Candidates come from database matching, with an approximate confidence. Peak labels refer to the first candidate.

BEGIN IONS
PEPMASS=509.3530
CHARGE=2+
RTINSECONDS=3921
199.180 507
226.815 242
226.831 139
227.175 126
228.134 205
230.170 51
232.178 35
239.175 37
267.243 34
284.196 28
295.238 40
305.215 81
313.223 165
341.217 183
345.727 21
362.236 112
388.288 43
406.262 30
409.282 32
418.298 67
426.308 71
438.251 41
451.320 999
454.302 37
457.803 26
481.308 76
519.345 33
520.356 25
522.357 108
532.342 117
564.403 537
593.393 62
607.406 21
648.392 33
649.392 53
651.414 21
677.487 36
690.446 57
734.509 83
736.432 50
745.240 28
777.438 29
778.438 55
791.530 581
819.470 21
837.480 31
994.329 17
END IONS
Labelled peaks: {"199.180": "a2+", "227.175": "b2+", "228.134": "int IGG", "284.196": "b3+", "305.215": "intact tag", "313.223": "a4+", "341.217": "b4+", "426.308": "a5+", "451.320": "y1+", "454.302": "b5+", "564.403": "y2+", "677.487": "y3+", "734.509": "y4+", "791.530": "y5+"}
Assignment: LIGGLIK(+304.21)
Assignment confidence: fairly confident
Close rivals: ILGGLLK(+304.21) (doubtful)
I/L variants: identical fragment masses.
Mods: a TMTpro tag on K7
Theoretical neutral mass: 1016.6919 Da
Matched intensity: 67%
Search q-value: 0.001
Source protein: Large ribosomal subunit protein bL20 (rplT, Q6MMK3)
Location: 79-85
Taxon: Bdellovibrio bacteriovorus
Observed mass: 1016.691 Da

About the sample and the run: The proteins underwent trypsin digestion. Data were collected on Orbitrap Fusion Lumos.